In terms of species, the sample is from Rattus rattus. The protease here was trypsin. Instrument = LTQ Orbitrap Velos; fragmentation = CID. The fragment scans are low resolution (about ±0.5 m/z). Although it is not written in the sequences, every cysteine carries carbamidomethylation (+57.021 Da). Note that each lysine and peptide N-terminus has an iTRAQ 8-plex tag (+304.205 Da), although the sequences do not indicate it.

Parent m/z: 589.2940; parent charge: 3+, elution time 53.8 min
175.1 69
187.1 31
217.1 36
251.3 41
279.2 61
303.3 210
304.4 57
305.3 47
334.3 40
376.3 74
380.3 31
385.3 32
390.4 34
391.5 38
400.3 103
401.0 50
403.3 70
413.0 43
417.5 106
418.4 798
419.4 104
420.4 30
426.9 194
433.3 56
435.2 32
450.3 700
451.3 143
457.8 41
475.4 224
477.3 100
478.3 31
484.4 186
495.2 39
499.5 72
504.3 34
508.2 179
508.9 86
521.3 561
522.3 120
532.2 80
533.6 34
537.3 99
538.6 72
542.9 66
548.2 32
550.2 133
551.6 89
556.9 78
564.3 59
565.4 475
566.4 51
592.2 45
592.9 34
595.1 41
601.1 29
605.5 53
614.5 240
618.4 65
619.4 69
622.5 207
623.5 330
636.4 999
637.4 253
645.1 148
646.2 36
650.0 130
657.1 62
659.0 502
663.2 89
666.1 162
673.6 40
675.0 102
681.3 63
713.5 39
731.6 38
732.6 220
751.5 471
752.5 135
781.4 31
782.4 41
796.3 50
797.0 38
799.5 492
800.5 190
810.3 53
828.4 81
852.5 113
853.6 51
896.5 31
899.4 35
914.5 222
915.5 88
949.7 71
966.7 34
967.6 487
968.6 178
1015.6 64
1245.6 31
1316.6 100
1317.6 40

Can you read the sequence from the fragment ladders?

Precursor at m/z 589.2940 and 3+, hence neutral mass 1764.860 Da.

Take water plus a proton (19.018) as the start and read the y series from the C-terminus:
y1 175.1: +156.1 = R
y2 303.3: +128.2 = Q
y3 450.3: +147.0 = F
y4 521.3: +71.0 = A
y5 636.4: +115.1 = D
y6 799.5: +163.1 = Y
y7 914.5: +115.0 = D
y8 1015.6: +101.1 = T
Taking the last y ion from MH+ leaves 750.3 = residues left unassigned

In the b series, reading runs from the N-terminus and begins at a proton (1.007):
b1 418.4: +417.4 = L/I with the terminal +304.21
b2 565.4: +147.0 = F
b3 622.5: +57.1 = G
b4 751.5: +129.0 = E
b5 852.5: +101.0 = T
b6 967.6: +115.1 = D
b8 1245.6: +278.0 = possibly D + Y, or F + M, or M + M(+15.99)
b9 1316.6: +71.0 = A
Remainder from the last b ion to MH+ minus water: 431.3 = residues left unassigned

The peptide LFGETDYDAFQR is the match, with a theoretical mass of 1764.863 Da. Caveat: nothing in these steps tells L from I.

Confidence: secure, 99%
Labelled peaks:
m/z 175.1: y1
m/z 303.3: y2
m/z 450.3: y3
m/z 521.3: y4
m/z 636.4: y5
m/z 799.5: y6
m/z 400.3: y6²⁺
m/z 914.5: y7
m/z 457.8: y7²⁺
m/z 1015.6: y8
m/z 508.2: y8²⁺
m/z 675.0: y11²⁺
m/z 418.4: b1
m/z 565.4: b2
m/z 622.5: b3
m/z 751.5: b4
m/z 852.5: b5
m/z 426.9: b5²⁺
m/z 967.6: b6
m/z 484.4: b6²⁺
m/z 1245.6: b8
m/z 623.5: b8²⁺
m/z 1316.6: b9
m/z 659.0: b9²⁺
m/z 732.6: b10²⁺
m/z 433.3: y3-NH3
m/z 504.3: y4-NH3
m/z 618.4: y5-H2O
m/z 619.4: y5-NH3
m/z 781.4: y6-H2O
m/z 896.5: y7-H2O
m/z 475.4: b6-H2O²⁺
m/z 614.5: b8-H2O²⁺
m/z 650.0: b9-H2O²⁺
m/z 390.4: a1
m/z 537.3: a2
m/z 419.4: b1+i
m/z 451.3: y3+i
m/z 522.3: y4+i
m/z 566.4: b2+i
m/z 637.4: y5+i
m/z 752.5: b4+i
m/z 800.5: y6+i
m/z 853.6: b5+i
m/z 915.5: y7+i
m/z 968.6: b6+i
m/z 1317.6: b9+i